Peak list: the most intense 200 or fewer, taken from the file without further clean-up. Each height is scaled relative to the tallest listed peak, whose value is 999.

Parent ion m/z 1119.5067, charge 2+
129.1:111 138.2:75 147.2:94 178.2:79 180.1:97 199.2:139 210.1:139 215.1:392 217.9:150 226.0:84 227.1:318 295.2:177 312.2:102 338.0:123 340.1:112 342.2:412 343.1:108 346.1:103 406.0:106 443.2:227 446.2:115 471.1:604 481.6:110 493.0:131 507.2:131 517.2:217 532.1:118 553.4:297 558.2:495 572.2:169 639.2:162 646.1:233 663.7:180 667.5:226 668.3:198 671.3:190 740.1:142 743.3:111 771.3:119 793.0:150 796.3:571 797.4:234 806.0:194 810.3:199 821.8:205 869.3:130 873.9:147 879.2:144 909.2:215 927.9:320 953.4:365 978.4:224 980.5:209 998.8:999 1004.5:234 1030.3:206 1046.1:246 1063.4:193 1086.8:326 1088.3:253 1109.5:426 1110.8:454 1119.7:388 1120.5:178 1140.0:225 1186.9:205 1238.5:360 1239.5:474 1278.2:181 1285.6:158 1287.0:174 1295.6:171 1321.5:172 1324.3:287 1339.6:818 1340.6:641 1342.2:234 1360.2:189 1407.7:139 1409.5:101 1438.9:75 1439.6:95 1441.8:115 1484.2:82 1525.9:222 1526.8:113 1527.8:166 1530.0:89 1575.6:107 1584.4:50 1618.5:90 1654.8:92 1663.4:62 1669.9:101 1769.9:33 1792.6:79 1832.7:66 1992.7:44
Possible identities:
  EIPEDESVTEEAIENYNTR (firm)
Modified residues: none
Chemical formula: C93H144N24O40
Monoisotopic mass: 2236.9972 Da
Bond coverage: 10 of 18
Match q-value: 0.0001
Species: Xenopus laevis
Measured neutral mass: 2236.999 Da
Peak assignments: 553.4 y4, 796.3 y6, 980.5 y8, 1109.5 y9, 1238.5 y10, 1339.6 y11, 1654.8 y14, 1769.9 y15, 998.8 y17 2+, 340.1 b3, 1321.5 y11-H2O, 215.1 a2, 312.2 a3, 1110.8 prec-H2O 2+, 797.4 y6 iso1, 1340.6 y11 iso1

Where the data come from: The sample was sourced from Xenopus laevis. Cleaved with trypsin. Precursors were fragmented using HCD; instrument: Orbitrap Fusion. Fragment tolerance: 0.5 m/z.